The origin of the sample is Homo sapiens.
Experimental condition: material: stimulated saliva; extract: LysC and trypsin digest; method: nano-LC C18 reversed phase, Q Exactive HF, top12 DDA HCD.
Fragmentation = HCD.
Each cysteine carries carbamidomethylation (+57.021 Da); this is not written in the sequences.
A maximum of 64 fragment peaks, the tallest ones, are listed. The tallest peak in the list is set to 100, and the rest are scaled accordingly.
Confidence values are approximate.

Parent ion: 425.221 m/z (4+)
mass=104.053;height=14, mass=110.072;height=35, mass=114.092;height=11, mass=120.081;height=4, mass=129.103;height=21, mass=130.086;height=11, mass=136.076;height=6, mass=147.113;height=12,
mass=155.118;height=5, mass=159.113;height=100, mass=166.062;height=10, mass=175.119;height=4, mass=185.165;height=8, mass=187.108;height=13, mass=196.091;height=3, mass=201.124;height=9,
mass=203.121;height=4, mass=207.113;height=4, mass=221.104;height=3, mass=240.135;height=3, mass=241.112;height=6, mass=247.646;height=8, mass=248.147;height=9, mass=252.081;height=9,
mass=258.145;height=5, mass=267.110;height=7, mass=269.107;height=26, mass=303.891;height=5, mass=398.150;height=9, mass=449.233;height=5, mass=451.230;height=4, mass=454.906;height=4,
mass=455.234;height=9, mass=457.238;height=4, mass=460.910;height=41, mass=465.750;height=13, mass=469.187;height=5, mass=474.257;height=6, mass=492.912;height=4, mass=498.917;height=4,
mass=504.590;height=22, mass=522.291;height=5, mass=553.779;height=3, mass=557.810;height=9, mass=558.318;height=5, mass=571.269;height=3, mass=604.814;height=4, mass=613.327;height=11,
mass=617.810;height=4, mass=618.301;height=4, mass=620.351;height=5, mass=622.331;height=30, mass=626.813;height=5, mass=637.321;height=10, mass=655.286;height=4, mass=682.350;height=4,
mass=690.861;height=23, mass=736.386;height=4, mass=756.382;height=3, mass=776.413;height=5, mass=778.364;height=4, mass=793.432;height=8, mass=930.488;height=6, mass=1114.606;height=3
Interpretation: SVMHEALHNRFTQK
Est. probability: 99%
Modified residues: none
Chemical formula: C73H116N24O21S
Calculated mass: 1696.8468 Da
Share of listed intensity explained: 71%
Bond coverage: 8 of 13
Organism: Homo sapiens
What each peak is:
104.053  imm(M)
110.072  imm(H)
120.081  imm(F)
129.103  y1-H2O
130.086  y1-NH3
147.113  y1
159.113  a2
187.108  b2
241.112  int MH-CO
258.145  y2-NH3
267.110  int HE
269.107  int MH
398.150  int MHE
451.230  int HEAL
457.238  y7-NH3++
460.910  y11+++
465.750  y7++
469.187  int MHEA
504.590  y12+++
522.291  y8++
557.810  y9++
613.327  y10-H2O++
622.331  y10++
655.286  b6
682.350  y11-NH3++
690.861  y11++
756.382  y12++
793.432  y6
930.488  y7
1114.606  y9